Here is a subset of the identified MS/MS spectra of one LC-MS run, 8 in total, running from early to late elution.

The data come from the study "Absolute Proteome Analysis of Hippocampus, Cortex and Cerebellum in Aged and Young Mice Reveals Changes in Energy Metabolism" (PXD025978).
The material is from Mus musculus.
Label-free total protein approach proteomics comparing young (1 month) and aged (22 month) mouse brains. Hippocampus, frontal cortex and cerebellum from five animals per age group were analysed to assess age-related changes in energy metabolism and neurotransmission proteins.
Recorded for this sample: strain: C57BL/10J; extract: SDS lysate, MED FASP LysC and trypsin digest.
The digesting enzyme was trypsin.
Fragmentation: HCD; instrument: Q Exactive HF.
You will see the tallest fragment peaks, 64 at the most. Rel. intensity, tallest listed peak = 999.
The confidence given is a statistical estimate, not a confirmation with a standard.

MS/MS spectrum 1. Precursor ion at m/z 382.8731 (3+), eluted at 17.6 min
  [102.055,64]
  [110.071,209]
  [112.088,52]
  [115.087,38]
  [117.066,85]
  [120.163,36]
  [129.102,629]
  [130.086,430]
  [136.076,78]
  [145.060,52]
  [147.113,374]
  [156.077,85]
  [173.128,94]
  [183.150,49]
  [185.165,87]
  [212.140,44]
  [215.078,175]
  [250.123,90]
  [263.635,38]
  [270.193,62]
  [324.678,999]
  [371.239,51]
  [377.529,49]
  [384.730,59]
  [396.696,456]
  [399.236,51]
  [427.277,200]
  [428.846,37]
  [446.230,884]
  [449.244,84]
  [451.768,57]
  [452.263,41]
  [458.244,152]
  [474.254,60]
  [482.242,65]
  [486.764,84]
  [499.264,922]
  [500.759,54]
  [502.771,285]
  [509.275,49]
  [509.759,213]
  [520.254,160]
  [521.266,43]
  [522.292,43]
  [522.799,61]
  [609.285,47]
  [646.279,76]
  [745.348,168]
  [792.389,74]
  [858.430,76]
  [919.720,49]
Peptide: RINDIRECK, 95%
Peak assignments: 147.113 y1, 250.123 y2, 324.678 y5^2+, 270.193 b2, 499.264 b4, 384.730 b6^2+, 449.244 b7^2+, 500.759 b8^2+, 129.102 y1-H2O, 130.086 y1-NH3, 482.242 b4-NH3, 399.236 internal IRE, 102.055 imm(E), 112.088 imm(R-NH3)

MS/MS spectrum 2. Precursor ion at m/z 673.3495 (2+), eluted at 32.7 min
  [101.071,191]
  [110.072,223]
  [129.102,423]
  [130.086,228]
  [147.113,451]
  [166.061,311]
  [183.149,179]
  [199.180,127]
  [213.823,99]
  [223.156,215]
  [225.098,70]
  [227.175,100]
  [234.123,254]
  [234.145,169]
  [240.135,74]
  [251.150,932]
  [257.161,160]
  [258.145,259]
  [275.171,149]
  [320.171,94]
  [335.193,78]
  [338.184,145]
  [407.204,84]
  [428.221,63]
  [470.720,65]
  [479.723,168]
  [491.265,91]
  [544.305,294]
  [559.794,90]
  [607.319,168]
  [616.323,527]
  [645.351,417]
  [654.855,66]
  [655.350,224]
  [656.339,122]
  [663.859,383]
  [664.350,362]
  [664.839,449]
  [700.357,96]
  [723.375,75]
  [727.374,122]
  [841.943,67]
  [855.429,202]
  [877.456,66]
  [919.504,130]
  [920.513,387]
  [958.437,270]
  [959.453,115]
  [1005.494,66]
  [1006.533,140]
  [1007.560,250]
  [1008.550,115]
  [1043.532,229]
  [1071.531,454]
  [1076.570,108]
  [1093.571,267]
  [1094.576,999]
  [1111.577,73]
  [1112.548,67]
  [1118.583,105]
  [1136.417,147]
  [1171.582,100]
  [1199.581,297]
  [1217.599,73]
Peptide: EEARQIQCLQK, 99%
Peak assignments: 147.113 y1, 275.171 y2, 491.265 y4, 544.305 y9^2+, 727.374 b6, 855.429 b7, 428.221 b7^2+, 958.437 b8, 479.723 b8^2+, 1071.531 b9, 1199.581 b10, 129.102 y1-H2O, 130.086 y1-NH3, 257.161 y2-H2O, 258.145 y2-NH3, 470.720 b8-H2O^2+, 1043.532 a9, 1171.582 a10, 664.350 precursor-H2O^2+, 664.839 precursor-NH3^2+, 101.071 imm(Q)
Probable co-eluting peptide: LHSSPVSSTLTSK (2+), giving 234.145 y2, 251.150 b2, 335.193 y3, 338.184 b3, 919.504 y9, 1093.571 y11

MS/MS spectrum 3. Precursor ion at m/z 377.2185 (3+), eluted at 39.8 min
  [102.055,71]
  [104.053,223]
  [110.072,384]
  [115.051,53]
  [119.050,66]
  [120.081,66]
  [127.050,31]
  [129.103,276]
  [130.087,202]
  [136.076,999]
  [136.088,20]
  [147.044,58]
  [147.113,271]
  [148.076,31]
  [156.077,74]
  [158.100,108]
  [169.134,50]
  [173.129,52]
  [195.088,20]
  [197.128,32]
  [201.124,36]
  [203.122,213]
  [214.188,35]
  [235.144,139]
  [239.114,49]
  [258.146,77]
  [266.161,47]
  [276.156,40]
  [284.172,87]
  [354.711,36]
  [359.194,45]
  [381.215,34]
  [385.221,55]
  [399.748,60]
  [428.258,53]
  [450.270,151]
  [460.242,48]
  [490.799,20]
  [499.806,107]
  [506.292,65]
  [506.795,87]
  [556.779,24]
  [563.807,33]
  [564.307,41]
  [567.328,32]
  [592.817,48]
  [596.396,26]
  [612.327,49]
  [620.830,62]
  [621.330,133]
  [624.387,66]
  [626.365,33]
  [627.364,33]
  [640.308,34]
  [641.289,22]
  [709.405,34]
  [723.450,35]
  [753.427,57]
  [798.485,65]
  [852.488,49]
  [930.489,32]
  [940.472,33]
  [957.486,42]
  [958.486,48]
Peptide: MVTPRGVIEK, 99%
Peak assignments: 147.113 y1, 276.156 y2, 798.485 y7, 399.748 y7^2+, 450.270 y8^2+, 499.806 y9^2+, 129.103 y1-H2O, 130.087 y1-NH3, 258.146 y2-H2O, 490.799 y9-H2O^2+, 203.122 a2, 102.055 imm(E), 104.053 imm(M)

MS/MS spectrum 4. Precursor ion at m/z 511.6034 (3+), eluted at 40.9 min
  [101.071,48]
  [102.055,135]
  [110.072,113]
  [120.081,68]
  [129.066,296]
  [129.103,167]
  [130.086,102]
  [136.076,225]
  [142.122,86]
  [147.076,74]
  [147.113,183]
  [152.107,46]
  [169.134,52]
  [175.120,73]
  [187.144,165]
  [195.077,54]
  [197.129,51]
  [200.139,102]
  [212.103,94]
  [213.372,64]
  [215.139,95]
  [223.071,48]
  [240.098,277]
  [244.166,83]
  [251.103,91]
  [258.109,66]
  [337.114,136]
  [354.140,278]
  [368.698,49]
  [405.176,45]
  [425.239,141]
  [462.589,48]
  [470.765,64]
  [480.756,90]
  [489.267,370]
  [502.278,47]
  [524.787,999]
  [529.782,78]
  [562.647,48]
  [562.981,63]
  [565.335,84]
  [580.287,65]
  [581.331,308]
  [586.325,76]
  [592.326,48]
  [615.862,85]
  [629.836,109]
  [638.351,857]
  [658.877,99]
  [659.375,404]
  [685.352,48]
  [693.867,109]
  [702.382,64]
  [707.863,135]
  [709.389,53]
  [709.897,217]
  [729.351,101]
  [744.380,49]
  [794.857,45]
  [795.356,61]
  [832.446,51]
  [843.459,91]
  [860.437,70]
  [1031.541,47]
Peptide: EQNLAQLRYNQR, 99%
Peak assignments: 175.120 y1, 580.287 y4, 368.698 y5^2+, 425.239 y6^2+, 489.267 y7^2+, 524.787 y8^2+, 581.331 y9^2+, 638.351 y10^2+, 702.382 y11^2+, 258.109 b2, 832.446 y6-NH3, 480.756 y7-NH3^2+, 1031.541 y8-NH3, 629.836 y10-NH3^2+, 693.867 y11-NH3^2+, 240.098 b2-H2O, 354.140 b3-H2O, 102.055 a1, 101.071 imm(Q), 136.076 imm(Y)

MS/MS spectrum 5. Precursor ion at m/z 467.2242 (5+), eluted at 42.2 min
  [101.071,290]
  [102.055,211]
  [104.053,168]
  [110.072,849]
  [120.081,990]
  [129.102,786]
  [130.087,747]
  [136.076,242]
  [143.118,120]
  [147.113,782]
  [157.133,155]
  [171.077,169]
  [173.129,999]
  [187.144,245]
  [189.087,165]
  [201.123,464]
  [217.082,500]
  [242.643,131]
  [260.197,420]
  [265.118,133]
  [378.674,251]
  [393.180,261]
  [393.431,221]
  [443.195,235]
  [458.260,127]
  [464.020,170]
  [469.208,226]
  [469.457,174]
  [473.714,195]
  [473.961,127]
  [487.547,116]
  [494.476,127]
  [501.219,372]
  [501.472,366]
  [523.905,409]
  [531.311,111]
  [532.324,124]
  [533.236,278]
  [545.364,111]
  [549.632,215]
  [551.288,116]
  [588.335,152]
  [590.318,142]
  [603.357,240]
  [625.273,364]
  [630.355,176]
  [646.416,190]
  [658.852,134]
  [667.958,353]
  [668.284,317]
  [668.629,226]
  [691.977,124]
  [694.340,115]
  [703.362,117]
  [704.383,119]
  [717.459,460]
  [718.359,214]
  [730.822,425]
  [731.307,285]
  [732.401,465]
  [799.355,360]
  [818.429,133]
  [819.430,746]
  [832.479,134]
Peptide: HRAFEDEMSGRSGHFEQAIK, 99%
Peak assignments: 147.113 y1, 260.197 y2, 588.335 y5, 378.674 b6^2+, 443.195 b7^2+, 730.822 b13^2+, 487.547 b13^3+, 799.355 b14^2+, 533.236 b14^3+, 625.273 b16^3+, 667.958 b17^3+, 129.102 y1-H2O, 130.087 y1-NH3, 101.071 imm(Q), 102.055 imm(E), 104.053 imm(M), 110.072 imm(H), 120.081 imm(F)

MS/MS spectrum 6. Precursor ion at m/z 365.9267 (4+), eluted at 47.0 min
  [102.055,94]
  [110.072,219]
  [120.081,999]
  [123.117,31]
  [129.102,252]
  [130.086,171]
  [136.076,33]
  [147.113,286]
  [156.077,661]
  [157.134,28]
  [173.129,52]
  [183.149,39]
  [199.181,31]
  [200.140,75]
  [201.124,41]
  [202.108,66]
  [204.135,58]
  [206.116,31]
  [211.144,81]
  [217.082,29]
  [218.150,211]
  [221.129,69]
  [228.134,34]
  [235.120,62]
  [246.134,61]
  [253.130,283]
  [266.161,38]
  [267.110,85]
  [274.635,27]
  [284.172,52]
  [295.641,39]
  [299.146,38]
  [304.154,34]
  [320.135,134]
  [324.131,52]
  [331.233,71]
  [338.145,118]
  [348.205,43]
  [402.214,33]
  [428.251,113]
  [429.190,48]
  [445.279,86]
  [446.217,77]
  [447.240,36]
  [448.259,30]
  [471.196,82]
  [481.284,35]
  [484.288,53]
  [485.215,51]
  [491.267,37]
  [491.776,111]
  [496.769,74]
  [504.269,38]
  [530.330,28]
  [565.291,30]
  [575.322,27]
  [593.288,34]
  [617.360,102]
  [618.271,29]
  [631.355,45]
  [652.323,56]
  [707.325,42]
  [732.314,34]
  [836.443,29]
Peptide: HEAFETDFTVHK, 99%
Peak assignments: 147.113 y1, 284.172 y2, 484.288 y4, 631.355 y5, 267.110 b2, 338.145 b3, 485.215 b4, 129.102 y1-H2O, 130.086 y1-NH3, 266.161 y2-H2O, 320.135 b3-H2O, 102.055 imm(E), 110.072 imm(H), 120.081 imm(F)

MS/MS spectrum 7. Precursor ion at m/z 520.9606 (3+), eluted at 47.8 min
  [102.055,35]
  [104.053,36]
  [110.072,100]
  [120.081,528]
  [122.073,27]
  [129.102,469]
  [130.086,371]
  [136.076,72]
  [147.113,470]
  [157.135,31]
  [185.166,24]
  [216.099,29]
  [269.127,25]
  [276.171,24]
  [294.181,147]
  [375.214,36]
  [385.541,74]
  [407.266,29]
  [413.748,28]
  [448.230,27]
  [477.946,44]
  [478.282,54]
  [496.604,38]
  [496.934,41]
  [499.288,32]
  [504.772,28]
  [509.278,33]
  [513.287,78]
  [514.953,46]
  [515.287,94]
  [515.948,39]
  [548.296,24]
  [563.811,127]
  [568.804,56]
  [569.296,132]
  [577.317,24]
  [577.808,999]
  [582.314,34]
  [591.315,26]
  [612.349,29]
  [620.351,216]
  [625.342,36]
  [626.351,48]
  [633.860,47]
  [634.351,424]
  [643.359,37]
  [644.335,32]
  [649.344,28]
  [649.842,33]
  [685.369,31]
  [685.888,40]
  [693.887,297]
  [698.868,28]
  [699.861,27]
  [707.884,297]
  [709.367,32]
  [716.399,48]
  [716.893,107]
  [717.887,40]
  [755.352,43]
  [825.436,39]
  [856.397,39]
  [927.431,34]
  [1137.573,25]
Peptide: ERIGHRYIEIFK, 90%
Peak assignments: 147.113 y1, 294.181 y2, 407.266 y3, 477.946 y11^3+, 375.214 b6^2+, 513.287 b8^2+, 577.808 b9^2+, 634.351 b10^2+, 707.884 b11^2+, 129.102 y1-H2O, 130.086 y1-NH3, 276.171 y2-H2O, 269.127 b2-NH3, 448.230 b7-NH3^2+, 504.772 b8-NH3^2+, 1137.573 b9-NH3, 568.804 b9-H2O^2+, 569.296 b9-NH3^2+, 625.342 b10-H2O^2+, 102.055 a1, 514.953 precursor-H2O^3+, 515.287 precursor-NH3^3+, 110.072 imm(H), 120.081 imm(F), 136.076 imm(Y), 478.282 y11^3+ isotope

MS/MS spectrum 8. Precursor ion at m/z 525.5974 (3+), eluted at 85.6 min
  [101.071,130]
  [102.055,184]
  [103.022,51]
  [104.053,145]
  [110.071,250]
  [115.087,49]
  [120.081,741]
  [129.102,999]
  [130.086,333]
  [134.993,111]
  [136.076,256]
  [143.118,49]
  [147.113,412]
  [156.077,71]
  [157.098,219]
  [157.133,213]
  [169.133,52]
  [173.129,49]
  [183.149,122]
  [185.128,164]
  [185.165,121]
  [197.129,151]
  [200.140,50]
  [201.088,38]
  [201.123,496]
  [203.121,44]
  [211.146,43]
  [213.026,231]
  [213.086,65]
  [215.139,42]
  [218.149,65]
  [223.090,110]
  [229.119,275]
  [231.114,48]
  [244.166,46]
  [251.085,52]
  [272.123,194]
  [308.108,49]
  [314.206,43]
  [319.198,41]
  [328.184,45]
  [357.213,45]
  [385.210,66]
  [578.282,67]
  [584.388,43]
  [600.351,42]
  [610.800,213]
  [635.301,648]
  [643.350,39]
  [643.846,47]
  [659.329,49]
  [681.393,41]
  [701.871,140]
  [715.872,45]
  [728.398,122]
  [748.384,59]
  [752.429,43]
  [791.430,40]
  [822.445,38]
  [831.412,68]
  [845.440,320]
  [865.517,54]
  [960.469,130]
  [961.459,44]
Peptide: GVDIVMDPLGGSDTAK, 99%
Peak assignments: 147.113 y1, 218.149 y2, 319.198 y3, 578.282 y6, 635.301 y7, 748.384 y8, 845.440 y9, 960.469 y10, 157.098 b2, 272.123 b3, 385.210 b4, 130.086 y1-NH3, 200.140 y2-H2O, 201.123 y2-NH3, 129.102 a2, 357.213 a4, 183.149 internal PL-CO, 203.121 internal VM-CO, 211.146 internal PL, 213.086 internal DP, 229.119 internal DI, 231.114 internal VM, 104.053 imm(M)